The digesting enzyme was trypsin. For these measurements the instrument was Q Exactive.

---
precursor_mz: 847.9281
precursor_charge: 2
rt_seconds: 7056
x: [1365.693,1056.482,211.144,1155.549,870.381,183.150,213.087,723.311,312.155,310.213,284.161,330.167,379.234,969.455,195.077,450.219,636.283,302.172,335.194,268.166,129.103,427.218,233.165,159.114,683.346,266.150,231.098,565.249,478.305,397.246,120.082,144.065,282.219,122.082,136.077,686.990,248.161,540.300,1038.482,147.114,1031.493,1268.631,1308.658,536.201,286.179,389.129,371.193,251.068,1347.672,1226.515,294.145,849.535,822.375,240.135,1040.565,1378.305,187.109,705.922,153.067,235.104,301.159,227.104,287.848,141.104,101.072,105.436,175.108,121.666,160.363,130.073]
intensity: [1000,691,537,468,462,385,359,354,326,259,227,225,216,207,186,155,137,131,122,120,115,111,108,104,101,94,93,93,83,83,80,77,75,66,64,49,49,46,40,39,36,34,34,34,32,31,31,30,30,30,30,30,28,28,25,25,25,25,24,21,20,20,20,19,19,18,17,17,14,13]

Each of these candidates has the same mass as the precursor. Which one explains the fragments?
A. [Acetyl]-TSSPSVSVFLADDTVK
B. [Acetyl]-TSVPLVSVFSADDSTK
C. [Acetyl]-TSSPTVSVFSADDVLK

Choice B ([Acetyl]-TSVPLVSVFSADDSTK). Matched b and y ion counts: 3 for A, 19 for B and 3 for C.

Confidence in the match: 99%
Peaks accounted for: imm(F) at 120.082, y1-H2O at 129.103, b1 at 144.065, y1 at 147.114, int SV-CO at 159.114, int PL-CO at 183.150, int SV at 187.109, int PL at 211.144, b2-H2O at 213.087, b2 at 231.098, y2 at 248.161, int SVP-H2O at 266.150, int SVP at 284.161, a3 at 302.172, int VPL at 310.213, b3-H2O at 312.155, b3 at 330.167, y3 at 335.194, int SADD at 389.129, int SVPL at 397.246, b4 at 427.218, y4 at 450.219, b5 at 540.300, y5 at 565.249, y6 at 636.283, y13^2 at 683.346, y7 at 723.311, y8 at 870.381, y9 at 969.455, y10-H2O at 1038.482, y10 at 1056.482, y11 at 1155.549, y12 at 1268.631, y13-H2O at 1347.672, y13 at 1365.693